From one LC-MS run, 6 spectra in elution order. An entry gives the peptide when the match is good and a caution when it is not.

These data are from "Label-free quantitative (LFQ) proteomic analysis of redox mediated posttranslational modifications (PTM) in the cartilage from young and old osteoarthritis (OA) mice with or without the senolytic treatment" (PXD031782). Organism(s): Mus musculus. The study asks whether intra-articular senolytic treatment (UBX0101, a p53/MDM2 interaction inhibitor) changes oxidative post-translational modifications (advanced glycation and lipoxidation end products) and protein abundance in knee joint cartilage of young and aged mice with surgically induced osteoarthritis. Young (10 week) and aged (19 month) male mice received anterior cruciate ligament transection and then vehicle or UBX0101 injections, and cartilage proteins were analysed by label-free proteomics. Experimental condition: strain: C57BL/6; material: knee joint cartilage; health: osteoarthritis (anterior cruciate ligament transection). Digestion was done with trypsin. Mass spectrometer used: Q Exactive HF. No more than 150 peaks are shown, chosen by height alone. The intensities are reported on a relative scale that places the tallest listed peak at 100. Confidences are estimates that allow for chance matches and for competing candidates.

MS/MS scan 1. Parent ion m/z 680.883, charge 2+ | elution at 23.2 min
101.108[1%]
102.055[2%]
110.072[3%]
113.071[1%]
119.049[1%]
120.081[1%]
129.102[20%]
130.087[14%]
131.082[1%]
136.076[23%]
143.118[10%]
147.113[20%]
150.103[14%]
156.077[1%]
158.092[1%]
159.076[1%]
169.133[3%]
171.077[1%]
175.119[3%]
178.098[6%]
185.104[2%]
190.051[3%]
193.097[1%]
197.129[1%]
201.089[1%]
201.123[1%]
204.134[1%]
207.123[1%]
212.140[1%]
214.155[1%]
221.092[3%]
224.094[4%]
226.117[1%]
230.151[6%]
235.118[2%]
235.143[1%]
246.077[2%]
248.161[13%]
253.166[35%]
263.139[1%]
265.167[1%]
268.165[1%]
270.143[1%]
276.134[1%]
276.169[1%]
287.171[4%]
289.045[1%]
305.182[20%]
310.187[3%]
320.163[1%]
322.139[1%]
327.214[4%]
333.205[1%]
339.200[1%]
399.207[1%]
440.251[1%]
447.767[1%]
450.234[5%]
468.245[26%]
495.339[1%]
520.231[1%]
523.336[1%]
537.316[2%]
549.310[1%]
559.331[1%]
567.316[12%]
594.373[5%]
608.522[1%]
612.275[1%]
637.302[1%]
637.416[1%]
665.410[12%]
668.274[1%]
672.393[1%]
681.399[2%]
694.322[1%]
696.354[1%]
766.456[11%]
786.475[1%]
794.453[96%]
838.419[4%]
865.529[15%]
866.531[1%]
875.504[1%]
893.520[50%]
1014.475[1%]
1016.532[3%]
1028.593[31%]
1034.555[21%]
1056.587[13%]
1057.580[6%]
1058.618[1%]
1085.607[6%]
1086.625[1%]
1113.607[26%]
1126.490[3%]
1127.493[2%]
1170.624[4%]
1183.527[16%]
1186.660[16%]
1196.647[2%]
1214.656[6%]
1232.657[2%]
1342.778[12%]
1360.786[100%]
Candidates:
  (+57.02)-LRPVAAEVYGTK, 70%
  something unlisted, 30%
Measured neutral mass: 1359.751 Da
Peak assignments:
immonium K: 101.11
immonium E: 102.06
y1-18: 129.10
y1-17: 130.09
int GT-28: 131.08
immonium Y: 136.08
a1: 143.12
y1: 147.11
int GT: 159.08
int PV-28: 169.13
int YG-28: 193.10
int PV: 197.13
int AE: 201.09
int YG: 221.09
y2-18: 230.15
int VY-28: 235.14
y2: 248.16
int VY: 263.14
int PVA: 268.17
y3-18: 287.17
y3: 305.18
b2-17: 310.19
int VYG: 320.16
int YGT: 322.14
b2: 327.21
b6^2: 333.21
int PVAA: 339.20
y4-18: 450.23
y4: 468.25
a4: 495.34
b4: 523.34
y5-18: 549.31
y5: 567.32
b5: 594.37
a6: 637.42
b6: 665.41
y6: 696.35
a7: 766.46
b7: 794.45
a8: 865.53
a8 iso1: 866.53
b8-18: 875.50
b8: 893.52
y10-18: 1016.53
a9: 1028.59
y10: 1034.56
b9: 1056.59
a10: 1085.61
b10: 1113.61
a11: 1186.66
b11-18: 1196.65
b11: 1214.66

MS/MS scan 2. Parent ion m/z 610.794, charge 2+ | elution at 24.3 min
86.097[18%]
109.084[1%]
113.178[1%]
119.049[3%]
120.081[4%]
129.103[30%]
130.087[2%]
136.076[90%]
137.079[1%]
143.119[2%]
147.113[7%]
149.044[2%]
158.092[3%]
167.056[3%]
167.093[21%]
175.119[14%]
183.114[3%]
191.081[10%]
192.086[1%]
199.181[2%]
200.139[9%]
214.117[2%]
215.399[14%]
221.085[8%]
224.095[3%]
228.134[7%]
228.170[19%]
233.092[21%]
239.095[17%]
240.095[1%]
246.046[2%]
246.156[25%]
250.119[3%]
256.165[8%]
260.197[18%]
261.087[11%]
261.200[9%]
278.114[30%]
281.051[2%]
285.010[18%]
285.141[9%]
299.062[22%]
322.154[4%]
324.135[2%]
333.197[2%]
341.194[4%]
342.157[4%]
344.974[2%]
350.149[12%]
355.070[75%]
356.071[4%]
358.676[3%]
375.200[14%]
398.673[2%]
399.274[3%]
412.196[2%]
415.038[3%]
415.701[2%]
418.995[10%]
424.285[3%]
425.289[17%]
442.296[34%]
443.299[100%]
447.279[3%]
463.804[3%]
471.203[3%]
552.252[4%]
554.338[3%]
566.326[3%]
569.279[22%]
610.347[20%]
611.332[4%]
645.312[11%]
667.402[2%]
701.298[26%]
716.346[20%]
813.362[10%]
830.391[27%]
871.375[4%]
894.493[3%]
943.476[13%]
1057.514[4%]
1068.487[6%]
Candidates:
  YNLNFH(+57.02)EAR, 75%
  something unlisted, 25%
Measured neutral mass: 1219.573 Da
Peak assignments:
immonium L/I: 86.10
immonium F: 120.08
immonium Y: 136.08
immonium Y iso1: 137.08
y1-17: 158.09
y1: 175.12
y2: 246.16
a2: 250.12
b2-17: 261.09
b2: 278.11
y4^2: 285.14
y5^2: 358.68
y3: 375.20
y6^2: 415.70
int FH(+57.02)E: 471.20
y4-17: 552.25
y4: 569.28
y5: 716.35
y6-17: 813.36
y6: 830.39
y7: 943.48
y8: 1057.51

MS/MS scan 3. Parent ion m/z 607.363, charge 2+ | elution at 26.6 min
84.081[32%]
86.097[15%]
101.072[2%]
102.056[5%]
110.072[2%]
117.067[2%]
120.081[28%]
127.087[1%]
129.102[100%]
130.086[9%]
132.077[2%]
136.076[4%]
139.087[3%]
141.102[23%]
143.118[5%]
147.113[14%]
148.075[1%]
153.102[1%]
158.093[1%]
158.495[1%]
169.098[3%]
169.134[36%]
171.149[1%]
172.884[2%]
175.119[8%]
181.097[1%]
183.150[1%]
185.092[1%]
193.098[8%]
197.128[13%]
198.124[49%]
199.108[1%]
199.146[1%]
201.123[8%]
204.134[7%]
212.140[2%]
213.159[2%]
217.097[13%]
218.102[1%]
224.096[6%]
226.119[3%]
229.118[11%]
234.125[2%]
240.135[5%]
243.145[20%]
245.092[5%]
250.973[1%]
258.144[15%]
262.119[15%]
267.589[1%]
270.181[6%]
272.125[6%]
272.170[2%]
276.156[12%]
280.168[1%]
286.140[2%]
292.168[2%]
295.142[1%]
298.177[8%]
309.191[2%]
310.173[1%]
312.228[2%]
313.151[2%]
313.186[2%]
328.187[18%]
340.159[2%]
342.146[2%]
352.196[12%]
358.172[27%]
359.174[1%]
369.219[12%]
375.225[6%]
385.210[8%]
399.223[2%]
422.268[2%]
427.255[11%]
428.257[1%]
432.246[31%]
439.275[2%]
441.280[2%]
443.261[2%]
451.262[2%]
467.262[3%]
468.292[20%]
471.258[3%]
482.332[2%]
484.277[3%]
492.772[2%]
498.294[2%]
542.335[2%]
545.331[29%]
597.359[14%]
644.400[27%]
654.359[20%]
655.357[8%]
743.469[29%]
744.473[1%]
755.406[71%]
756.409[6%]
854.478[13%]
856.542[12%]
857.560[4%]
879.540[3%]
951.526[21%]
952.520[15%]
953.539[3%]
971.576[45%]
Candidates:
  (+57.02)-GKDIVVLGVEK, 70%
  something unlisted, 30%
Measured neutral mass: 1212.711 Da
Peak assignments:
immonium K-17: 84.08
immonium L/I: 86.10
immonium E: 102.06
y1-18: 129.10
y1-17: 130.09
y1: 147.11
b2-17: 226.12
b2: 243.15
y2-18: 258.14
int VLG: 270.18
y2: 276.16
int GVE: 286.14
int IVV: 312.23
int DIV: 328.19
b3-18: 340.16
b3: 358.17
b3 iso1: 359.17
y3: 375.23
int LGVE: 399.22
int DIVV: 427.26
int DIVV iso1: 428.26
y4: 432.25
a4: 443.26
b4: 471.26
y5: 545.33
y6: 644.40
y7: 743.47
y7 iso1: 744.47
y8: 856.54
y9: 971.58

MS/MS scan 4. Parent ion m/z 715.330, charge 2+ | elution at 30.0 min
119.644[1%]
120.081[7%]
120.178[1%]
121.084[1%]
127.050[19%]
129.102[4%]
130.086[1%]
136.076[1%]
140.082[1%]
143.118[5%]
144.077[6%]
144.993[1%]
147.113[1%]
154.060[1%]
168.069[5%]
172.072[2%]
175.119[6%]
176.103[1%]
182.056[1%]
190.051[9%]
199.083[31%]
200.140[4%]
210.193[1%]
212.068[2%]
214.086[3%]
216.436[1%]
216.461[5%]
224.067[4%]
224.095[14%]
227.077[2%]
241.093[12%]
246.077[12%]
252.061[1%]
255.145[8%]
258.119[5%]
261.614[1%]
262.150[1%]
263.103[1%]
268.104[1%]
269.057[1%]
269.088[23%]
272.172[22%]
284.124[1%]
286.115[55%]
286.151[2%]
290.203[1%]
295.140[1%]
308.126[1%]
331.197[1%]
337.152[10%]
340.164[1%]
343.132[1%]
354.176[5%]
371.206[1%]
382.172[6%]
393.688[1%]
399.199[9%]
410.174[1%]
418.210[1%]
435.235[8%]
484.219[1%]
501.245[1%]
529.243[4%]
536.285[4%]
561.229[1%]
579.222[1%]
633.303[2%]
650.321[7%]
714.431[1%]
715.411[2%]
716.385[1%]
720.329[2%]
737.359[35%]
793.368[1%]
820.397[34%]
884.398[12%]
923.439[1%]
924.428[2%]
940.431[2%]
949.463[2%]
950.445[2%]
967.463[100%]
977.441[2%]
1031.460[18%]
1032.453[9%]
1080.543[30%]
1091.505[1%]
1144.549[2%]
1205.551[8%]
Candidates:
  (+57.02)-NNIFM(+15.99)SNTYPR, 80%
  something unlisted, 20%
Measured neutral mass: 1428.645 Da
Peak assignments:
immonium F: 120.08
immonium F iso1: 121.08
immonium Y: 136.08
a1: 144.08
b1: 172.07
y1: 175.12
y2-17: 255.15
a2: 258.12
b2-18: 268.10
b2-17: 269.09
y2: 272.17
b2: 286.12
a3: 371.21
b3-17: 382.17
b3: 399.20
y3-17: 418.21
y3: 435.24
b4-17: 529.24
y4: 536.29
y5-17: 633.30
y5: 650.32
y6-17: 720.33
y6: 737.36
y7-64: 820.40
y7: 884.40
y8-64: 967.46
y8: 1031.46
y9-64: 1080.54
y9: 1144.55

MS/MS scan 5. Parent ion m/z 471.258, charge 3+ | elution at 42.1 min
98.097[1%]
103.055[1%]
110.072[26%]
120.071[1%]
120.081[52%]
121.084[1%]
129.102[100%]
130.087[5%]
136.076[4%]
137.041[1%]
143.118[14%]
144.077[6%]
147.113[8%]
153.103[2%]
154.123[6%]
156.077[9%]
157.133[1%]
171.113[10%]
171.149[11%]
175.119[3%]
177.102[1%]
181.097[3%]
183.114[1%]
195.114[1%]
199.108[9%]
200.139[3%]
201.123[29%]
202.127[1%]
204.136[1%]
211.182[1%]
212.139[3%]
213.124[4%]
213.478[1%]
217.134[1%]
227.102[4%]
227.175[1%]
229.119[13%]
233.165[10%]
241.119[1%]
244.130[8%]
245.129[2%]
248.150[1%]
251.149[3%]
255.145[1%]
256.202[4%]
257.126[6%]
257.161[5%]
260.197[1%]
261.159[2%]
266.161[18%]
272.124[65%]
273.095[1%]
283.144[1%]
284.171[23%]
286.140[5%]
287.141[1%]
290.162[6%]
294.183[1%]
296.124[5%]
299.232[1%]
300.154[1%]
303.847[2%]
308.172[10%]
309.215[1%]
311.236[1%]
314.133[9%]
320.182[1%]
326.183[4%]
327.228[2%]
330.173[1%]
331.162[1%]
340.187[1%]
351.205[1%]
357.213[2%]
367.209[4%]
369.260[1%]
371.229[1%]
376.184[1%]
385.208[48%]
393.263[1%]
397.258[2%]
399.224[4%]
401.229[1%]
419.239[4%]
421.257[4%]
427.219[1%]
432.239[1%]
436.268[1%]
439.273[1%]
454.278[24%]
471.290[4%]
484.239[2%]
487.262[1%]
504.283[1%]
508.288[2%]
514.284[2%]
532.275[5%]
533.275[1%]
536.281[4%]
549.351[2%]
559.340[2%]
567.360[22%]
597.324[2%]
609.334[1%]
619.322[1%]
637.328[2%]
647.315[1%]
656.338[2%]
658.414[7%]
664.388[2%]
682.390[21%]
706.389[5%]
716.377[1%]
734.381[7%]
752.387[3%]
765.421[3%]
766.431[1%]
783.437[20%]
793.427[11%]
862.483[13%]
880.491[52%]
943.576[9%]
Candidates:
  (+57.02)-VDLFPTDIGLHK, 75%
  something unlisted, 25%
Measured neutral mass: 1410.752 Da
Peak assignments:
immonium H: 110.07
immonium F: 120.08
immonium F iso1: 121.08
a1: 129.10
y1-17: 130.09
int IG-28: 143.12
y1: 147.11
int IG: 171.11
int PT-18: 181.10
int PT: 199.11
int DL-28: 201.12
int DL-28 iso1: 202.13
int FP-28: 217.13
int DL: 229.12
int LF-28: 233.17
a2: 244.13
int FP: 245.13
int LH: 251.15
int LF: 261.16
y2-18: 266.16
b2: 272.12
y2: 284.17
int DIG: 286.14
int DIG iso1: 287.14
int PTD-18: 296.12
int GLH: 308.17
int PTD: 314.13
a3: 357.21
b3: 385.21
y3: 397.26
int DIGL: 399.22
int IGLH: 421.26
int PTDI: 427.22
y8-17^2: 432.24
y4-18: 436.27
y4: 454.28
int PTDIG: 484.24
a4: 504.28
y9^2: 514.28
b4: 532.28
b4 iso1: 533.28
y5: 567.36
int PTDIGL: 597.32
y6: 682.39
y7-18: 765.42
y7-18 iso1: 766.43
y7: 783.44
y8-18: 862.48
y8: 880.49

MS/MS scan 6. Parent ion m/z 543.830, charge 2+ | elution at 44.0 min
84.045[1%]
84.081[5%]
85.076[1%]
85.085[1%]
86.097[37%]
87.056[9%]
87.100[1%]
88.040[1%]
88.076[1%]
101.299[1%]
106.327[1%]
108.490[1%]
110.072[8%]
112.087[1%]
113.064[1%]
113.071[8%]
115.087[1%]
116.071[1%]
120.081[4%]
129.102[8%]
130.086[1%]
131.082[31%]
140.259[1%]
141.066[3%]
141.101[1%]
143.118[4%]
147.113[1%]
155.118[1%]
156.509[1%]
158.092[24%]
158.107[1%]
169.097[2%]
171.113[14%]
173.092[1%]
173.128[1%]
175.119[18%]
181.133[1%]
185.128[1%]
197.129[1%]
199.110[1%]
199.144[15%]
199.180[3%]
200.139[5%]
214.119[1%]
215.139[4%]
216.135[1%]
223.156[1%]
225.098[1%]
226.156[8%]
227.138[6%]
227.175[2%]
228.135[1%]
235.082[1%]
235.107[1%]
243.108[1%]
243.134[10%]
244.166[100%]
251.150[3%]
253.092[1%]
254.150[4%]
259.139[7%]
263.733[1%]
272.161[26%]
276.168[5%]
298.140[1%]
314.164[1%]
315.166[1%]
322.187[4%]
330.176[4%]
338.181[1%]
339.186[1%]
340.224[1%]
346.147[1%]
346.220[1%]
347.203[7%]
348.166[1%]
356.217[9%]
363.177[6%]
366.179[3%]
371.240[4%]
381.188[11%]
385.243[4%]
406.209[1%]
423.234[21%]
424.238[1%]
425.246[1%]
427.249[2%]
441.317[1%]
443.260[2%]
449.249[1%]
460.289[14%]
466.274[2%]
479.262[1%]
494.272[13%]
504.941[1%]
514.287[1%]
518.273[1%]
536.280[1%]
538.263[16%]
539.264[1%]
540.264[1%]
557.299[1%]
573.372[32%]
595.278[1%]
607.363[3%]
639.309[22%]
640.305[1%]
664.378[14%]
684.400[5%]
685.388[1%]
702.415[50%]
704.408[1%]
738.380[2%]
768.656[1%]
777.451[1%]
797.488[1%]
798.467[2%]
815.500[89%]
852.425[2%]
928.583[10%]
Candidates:
  (+57.02)-TLIEILATR, 85%
  something unlisted, 15%
Bond coverage: 8 of 8
Measured neutral mass: 1085.645 Da
Stretches of unproven order: none
Peak assignments:
immonium E-18: 84.05
immonium L/I: 86.10
immonium L/I iso1: 87.10
immonium R-17: 112.09
a1: 131.08
y1-17: 158.09
int AT: 173.09
y1: 175.12
int LA: 185.13
int LI-28: 199.18
int IE-28: 215.14
int LI: 227.18
int IE: 243.13
a2: 244.17
b2-18: 254.15
y2-17: 259.14
b2: 272.16
y2: 276.17
y3-17: 330.18
y3: 347.20
int LIE: 356.22
b3: 385.24
y4-17: 443.26
y4: 460.29
b4: 514.29
y5: 573.37
y6-18: 684.40
y6-17: 685.39
y6: 702.42
y7-18: 797.49
y7-17: 798.47
y7: 815.50
y8: 928.58